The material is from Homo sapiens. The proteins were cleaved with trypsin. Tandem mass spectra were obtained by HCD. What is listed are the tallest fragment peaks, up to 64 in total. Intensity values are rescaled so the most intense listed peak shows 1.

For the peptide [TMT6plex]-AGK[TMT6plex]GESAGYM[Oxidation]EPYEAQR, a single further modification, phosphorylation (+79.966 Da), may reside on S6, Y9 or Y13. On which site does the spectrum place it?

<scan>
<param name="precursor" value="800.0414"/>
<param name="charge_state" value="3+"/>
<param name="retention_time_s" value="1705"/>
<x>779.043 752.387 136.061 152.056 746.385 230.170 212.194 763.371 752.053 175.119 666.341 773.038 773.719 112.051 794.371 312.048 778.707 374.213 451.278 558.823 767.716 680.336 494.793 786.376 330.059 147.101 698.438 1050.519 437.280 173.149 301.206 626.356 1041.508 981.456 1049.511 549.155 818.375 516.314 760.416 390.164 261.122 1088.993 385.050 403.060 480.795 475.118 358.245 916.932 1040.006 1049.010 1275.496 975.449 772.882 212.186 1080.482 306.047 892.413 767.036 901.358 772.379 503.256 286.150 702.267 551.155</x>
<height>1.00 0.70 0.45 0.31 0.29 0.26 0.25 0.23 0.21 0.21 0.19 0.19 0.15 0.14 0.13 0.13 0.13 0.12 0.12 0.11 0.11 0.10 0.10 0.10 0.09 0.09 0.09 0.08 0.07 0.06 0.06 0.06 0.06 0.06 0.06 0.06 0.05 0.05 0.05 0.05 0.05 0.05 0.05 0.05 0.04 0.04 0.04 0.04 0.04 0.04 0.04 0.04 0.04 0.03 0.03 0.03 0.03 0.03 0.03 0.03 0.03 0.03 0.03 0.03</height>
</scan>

The modification sits at Y9, so the peptide is [TMT6plex]-AGK[TMT6plex]GESAGY[Phospho]M[Oxidation]EPYEAQR. The ion evidence from b6++ at 494.793 and b8++ at 558.823 matches a modified Y9 and not a modification on S6. For b9++ at 680.336, y6 at 763.371 and b11++ at 818.375, Y9 gives a match and placement on Y13 gives none.

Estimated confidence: firm
Identified fragments: 230.17 whole tag, 763.37 y6, 175.12 y1, 794.37 p-NH3+++, 778.71 p-CH4SO+++, 374.21 y3, 451.28 b5++, 558.82 b8++, 680.34 b9++, 494.79 b6++, 301.21 b1, 818.38 b11++, 358.25 b3++, 1275.50 y10-CH4SO, 975.45 y8-CH4SO, 892.41 y7, 503.26 y4, 286.15 y2-NH3